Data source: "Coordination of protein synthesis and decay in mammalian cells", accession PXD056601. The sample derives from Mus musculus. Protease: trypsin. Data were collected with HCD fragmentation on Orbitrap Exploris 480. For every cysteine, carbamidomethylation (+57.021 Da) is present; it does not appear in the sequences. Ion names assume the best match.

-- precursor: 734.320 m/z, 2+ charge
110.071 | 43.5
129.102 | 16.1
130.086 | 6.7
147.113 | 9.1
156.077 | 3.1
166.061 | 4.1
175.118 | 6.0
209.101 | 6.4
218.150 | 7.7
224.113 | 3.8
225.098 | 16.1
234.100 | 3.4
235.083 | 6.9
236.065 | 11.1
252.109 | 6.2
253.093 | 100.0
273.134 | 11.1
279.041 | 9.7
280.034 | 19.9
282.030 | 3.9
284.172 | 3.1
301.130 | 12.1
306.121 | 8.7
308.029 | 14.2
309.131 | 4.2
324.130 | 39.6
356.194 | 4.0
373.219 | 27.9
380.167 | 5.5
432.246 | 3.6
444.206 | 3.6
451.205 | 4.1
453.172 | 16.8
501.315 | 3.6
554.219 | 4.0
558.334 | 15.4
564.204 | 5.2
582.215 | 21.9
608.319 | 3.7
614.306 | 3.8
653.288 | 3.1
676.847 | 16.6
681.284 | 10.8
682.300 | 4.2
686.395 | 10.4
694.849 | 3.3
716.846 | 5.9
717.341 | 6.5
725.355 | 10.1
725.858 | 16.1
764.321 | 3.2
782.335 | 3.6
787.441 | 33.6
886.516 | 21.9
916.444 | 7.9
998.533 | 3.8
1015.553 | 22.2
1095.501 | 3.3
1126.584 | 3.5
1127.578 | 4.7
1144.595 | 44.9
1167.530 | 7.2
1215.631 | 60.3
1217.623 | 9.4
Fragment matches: 147.113 y1+ | 284.172 y2+ | 444.206 y3+ | 614.306 y5+ | 1167.530 y10+ | 301.130 b2+ | 129.102 y1-H2O+ | 130.086 y1-NH3+ | 273.134 a2+ | 110.071 Imm-H
Plausible peptides:
#1 HYTEHADGLCHK (confidence 90%)
Mods: only the fixed ones; Explained intensity: 14%; Neutral mass: 1466.625 Da
Probable second peptide in the scan: DHAEEVTQGKPTR (2+, m/z 734.36): 175.118 y1+ | 253.093 b2+ | 324.130 b3+ | 373.219 y3+ | 453.172 b4+ | 501.315 y4+ | 558.334 y5+ | 582.215 b5+ | 681.284 b6+ | 686.395 y6+ | 782.335 b7+ | 787.441 y7+ | 886.516 y8+ | 1015.553 y9+ | 1095.501 b10+ | 1144.595 y10+ | 1215.631 y11+